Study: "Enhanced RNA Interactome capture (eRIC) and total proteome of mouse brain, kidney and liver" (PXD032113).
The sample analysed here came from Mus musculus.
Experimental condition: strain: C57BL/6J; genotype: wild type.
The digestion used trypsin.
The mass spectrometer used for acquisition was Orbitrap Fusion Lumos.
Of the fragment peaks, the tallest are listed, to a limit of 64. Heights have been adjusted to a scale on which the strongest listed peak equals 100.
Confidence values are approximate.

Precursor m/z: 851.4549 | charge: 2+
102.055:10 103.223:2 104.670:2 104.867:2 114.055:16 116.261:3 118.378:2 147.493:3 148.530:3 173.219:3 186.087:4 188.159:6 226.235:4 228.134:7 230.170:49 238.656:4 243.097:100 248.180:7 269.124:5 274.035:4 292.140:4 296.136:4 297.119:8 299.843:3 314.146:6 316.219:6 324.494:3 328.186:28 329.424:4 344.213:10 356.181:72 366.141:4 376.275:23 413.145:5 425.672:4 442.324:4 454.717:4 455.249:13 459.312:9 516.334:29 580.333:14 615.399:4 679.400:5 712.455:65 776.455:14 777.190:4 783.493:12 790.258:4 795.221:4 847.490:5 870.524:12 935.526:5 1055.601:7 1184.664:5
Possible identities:
1. [+42.0106]-AELVQGQSAPVGM[+15.9949]K[+229.1629] - very high
Mods: acetylation on the N-terminus, oxidation on M13 and a TMT 6/10/11-plex tag on K14; Chemical formula: C70[13C]4H125N18[15N]O24S; Monoisotopic mass: 1700.8970 Da; Precursor mass error: -1.0 ppm; Intensity explained: 79%; Cleavages seen: 9 of 13; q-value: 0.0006
Marked peaks:
imm E: 102.06
b_1: 114.06
int. QG: 186.09
int. VQ: 228.13
whole tag: 230.17
b_2: 243.10
int. QGQ: 314.15
a_3: 328.19
b_3: 356.18
y_1: 376.28
b_4: 455.25
y_2-64: 459.31
y_3-64: 516.33
y_3: 580.33
y_4-64: 615.40
y_4: 679.40
y_5-64: 712.46
y_5: 776.46
y_6-64: 783.49
y_6: 847.49
y_7-64: 870.52
y_9-64: 1055.60